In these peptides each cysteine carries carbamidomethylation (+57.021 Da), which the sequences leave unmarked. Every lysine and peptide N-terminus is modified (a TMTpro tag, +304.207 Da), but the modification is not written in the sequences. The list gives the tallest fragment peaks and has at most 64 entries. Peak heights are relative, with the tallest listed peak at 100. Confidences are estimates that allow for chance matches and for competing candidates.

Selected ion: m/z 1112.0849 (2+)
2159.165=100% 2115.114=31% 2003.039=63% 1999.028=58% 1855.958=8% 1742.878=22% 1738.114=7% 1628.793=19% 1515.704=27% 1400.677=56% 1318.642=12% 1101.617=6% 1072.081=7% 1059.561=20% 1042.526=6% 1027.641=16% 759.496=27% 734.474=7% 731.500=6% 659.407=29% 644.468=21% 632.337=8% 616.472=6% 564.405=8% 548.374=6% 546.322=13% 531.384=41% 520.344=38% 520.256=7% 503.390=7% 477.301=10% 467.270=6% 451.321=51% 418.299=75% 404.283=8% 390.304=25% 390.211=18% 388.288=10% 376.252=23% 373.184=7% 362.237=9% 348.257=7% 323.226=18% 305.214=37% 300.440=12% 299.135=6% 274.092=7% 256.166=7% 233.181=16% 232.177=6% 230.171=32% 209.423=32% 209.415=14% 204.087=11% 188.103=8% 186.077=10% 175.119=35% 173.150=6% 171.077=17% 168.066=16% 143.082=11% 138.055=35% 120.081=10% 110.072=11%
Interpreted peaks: 175.119 = y1, 305.214 = whole tag, 373.184 = y3-NH3, 390.211 = y3, 390.304 = a1, 418.299 = b1, 503.390 = a2, 531.384 = b2, 616.472 = a3, 632.337 = y5, 644.468 = b3, 731.500 = a4, 759.496 = b4, 1101.617 = b8-CH4SO, 1400.677 = y13-CH4SO, 1515.704 = y14-CH4SO, 1628.793 = y15-CH4SO
Putative peptide: LLLDM(ox)GSDINAQIETNR
P(correct): 90%
PTMs: oxidation on M5
Elemental formula: C87[13C]7H160N24[15N]2O33S
Calculated mass: 2222.1537 Da
Precursor mass error: +0.7 ppm
Bond coverage: 7 of 16
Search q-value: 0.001
Neutral mass: 2222.155 Da

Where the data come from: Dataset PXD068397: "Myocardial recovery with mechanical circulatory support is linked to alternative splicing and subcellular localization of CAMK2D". Sampled organism(s): Homo sapiens. Protease used: trypsin. Spectra from Q Exactive HF-X. Processing: isotope clusters collapsed and converted to charge 1; other peaks left as measured.